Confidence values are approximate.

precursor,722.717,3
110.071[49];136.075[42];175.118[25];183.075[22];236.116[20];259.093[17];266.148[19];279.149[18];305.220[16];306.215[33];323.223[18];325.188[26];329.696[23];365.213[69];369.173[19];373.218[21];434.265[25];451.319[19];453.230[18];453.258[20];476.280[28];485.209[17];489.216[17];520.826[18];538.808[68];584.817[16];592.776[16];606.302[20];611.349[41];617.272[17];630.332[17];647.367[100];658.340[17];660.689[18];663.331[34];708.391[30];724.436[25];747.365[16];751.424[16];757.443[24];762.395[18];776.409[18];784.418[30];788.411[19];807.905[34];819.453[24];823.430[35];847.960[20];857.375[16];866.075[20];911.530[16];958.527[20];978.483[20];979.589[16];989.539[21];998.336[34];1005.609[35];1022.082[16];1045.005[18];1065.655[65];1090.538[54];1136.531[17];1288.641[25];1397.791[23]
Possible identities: {"[TMTpro]-EGGVEEAGGPPASLC[Carbamidomethyl]K[TMTpro]": "fairly confident"}
Monoisotopic mass: 2165.1284 Da
Backbone bonds with an ion: 6 of 15
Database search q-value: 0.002
Taxon: Homo sapiens
Residues whose order the peaks leave open: E1-V4, E6-G9, P10-S13
Peak identities: 451.319 = y1; 611.349 = y2; 724.436 = y3; 538.808 = y7²⁺; 647.367 = b4; 776.409 = b5; 1090.538 = b9; 266.148 = int. PPA

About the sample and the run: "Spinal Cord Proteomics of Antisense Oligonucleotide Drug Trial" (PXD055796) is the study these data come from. Sample species: Homo sapiens. Cleaved with trypsin. Mass spectrometer: Orbitrap Astral. Fragmentation method: HCD.